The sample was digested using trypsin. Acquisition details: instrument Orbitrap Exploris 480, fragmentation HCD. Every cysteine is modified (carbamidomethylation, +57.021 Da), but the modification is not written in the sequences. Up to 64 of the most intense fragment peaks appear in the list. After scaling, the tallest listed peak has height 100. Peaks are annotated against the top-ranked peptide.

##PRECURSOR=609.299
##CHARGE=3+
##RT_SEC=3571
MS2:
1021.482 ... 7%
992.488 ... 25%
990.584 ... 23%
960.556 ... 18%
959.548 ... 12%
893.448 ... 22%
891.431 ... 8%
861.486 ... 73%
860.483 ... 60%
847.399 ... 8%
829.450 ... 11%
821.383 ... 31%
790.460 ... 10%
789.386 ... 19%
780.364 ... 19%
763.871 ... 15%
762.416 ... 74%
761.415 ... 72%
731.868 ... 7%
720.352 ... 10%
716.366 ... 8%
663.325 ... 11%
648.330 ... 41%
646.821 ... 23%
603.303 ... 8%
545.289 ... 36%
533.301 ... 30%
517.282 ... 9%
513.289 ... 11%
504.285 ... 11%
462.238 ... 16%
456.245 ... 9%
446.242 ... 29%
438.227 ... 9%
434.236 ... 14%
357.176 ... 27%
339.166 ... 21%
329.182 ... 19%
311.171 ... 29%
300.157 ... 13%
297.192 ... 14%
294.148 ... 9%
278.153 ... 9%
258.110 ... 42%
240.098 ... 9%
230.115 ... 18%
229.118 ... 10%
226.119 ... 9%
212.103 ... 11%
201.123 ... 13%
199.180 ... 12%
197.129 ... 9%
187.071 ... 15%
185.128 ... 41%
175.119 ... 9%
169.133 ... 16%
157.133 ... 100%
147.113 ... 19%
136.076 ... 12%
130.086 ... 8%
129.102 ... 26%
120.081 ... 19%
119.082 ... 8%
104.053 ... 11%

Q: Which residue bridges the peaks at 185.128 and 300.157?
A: The gap comes to 115.029. The residue that fits is aspartate (D), residue mass 115.027.

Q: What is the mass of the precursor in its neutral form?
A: Result 1824.875 Da; calc: (m/z − 1.00728) × 3.

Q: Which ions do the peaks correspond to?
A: y(1) +K = 147.113, y(2) +M = 278.153, y(4) +PA = 446.242, y(5) +A = 517.282, y(11)^2+ = 603.303, y(12)^2+ +S = 646.821, y(13)^2+ +F = 720.352, y(14)^2+ +S = 763.871, y(15)^2+ +D = 821.383, b(2) +AL = 185.128, b(3) +D = 300.157, y(1)-18 = 129.102, y(1)-17 = 130.086, y(14)-64^2+ = 731.868, y(15)-64^2+ = 789.386, a(2) = 157.133, Imm-M = 104.053, Imm-F = 120.081

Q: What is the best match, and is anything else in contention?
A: ALDSFSGKDQM(+15.99)IAPAMK
Certainty: 0.98

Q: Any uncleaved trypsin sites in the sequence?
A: Missed after K8; count 1.

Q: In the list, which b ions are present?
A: b2 and b3.